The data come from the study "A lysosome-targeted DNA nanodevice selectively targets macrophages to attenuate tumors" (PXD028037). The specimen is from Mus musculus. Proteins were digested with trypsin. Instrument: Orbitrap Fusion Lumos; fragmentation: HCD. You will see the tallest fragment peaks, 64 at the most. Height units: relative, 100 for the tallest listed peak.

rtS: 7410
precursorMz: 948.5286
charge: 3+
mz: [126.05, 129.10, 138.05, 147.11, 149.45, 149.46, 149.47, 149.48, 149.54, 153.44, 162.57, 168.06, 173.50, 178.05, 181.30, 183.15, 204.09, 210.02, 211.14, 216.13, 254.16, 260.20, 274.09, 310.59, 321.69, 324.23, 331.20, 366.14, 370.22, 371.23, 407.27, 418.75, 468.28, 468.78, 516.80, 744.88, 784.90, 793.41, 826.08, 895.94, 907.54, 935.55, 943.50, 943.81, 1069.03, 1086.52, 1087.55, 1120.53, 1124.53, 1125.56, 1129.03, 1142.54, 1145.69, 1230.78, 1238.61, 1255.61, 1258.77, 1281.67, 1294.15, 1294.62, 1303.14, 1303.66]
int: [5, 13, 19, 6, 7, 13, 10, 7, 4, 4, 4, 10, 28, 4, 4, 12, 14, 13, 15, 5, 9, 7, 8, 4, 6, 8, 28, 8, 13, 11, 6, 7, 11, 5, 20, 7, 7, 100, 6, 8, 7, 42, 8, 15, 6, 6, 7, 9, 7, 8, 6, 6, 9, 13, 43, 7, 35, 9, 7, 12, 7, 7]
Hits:
* RPPPPPPPVPLLPPGTTSSAGPSTTLPSK: highly likely
Modified residues: none
Molecular formula: C130H211N33O38
Precursor error: +1.6 ppm
Matched intensity: 50%
Bonds covered: 11 of 28
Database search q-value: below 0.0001
Species: Mus musculus
Measured neutral mass: 2842.564 Da
Order taken from the database: R1-P2, P14-L26, P27-S28
Labelled peaks: 129.10 = y1-18 | 147.11 = y1 | 183.15 = int. PL-28 | 211.14 = int. PL | 216.13 = y2-18 | 254.16 = b2 | 321.69 = b6^2 | 324.23 = int. PLL | 331.20 = y3 | 370.22 = b7^2 | 407.27 = int. PVPL | 418.75 = b8^2 | 468.28 = b9^2 | 516.80 = b10^2 | 744.88 = y16^2 | 784.90 = y17-17^2 | 793.41 = y17^2 | 907.54 = a9 | 935.55 = b9 | 1145.69 = b11 | 1230.78 = a12 | 1258.77 = b12